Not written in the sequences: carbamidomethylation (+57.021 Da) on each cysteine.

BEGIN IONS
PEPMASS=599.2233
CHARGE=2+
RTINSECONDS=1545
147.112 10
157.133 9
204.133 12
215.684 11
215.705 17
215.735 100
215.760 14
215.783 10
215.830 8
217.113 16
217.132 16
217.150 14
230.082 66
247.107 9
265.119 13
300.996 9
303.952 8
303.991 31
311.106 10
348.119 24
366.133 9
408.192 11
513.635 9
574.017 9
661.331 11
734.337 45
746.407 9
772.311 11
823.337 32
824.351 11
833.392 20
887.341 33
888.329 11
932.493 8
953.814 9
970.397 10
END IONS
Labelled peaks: 147.112 (y1) | 204.133 (y2) | 408.192 (y4) | 772.311 (y7) | 887.341 (y8) | 311.106 (b2) | 823.337 (y8-CH4SO) | 247.107 (b2-CH4SO)
Assignment: YM[Oxidation]DGCFGM[Oxidation]GK
Estimated confidence: high
Mods: oxidation on M2 and oxidation on M8 | Mass error: +1.7 ppm | Backbone bonds with an ion: 5 of 9 | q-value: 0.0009 | Protein match: Amine oxidase [copper-containing] 3 (AOC3, Q9TTK6) | Position in protein: 384-393

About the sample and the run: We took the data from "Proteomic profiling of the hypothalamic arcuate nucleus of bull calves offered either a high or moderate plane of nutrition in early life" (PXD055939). organism=Bos taurus. Recorded for this sample: material: hypothalamic arcuate nucleus. Enzyme: trypsin. Instrument: Q Exactive HF, HCD.